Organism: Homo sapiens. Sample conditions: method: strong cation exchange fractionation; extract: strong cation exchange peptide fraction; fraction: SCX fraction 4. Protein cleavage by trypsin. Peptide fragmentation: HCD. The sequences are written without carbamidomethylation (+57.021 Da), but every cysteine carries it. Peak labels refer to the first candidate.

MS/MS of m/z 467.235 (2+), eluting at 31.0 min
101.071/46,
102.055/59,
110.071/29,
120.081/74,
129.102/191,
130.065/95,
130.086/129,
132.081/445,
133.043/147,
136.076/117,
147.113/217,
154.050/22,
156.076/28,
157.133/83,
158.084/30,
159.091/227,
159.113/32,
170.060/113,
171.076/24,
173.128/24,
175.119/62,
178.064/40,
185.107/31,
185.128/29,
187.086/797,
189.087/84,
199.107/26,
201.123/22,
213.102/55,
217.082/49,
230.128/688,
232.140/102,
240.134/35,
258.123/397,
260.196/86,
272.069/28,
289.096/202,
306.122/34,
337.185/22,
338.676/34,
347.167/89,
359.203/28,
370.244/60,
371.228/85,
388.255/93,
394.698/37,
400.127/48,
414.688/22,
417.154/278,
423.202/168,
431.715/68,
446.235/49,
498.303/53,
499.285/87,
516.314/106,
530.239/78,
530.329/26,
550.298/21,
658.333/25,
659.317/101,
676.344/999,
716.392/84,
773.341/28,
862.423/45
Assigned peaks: y1 +K 147.113, y2 +L 260.196, y3 +Q 388.255, y4 +Q 516.314, y5 +C 676.344, y5 2+ 338.676, y6 +W 862.423, y6 2+ 431.715, b2 +AW 258.123, y1-H2O 129.102, y1-NH3 130.086, y3-H2O 370.244, y3-NH3 371.228, y4-H2O 498.303, y4-NH3 499.285, y5-NH3 659.317, y6-NH3 2+ 423.202, a2 230.128, internal-CQ 289.096, internal-CQQ 417.154, internal-CQQL 530.239, imm(Q) 101.071, imm(C(cam)) 133.043, imm(W) 159.091
Interpretation: AWCQQLK (0.99)
Modifications: only the fixed ones
Monoisotopic mass: 932.4538 Da
Backbone bonds with an ion: 6 of 6
Species: Homo sapiens
Stretches of unproven order: none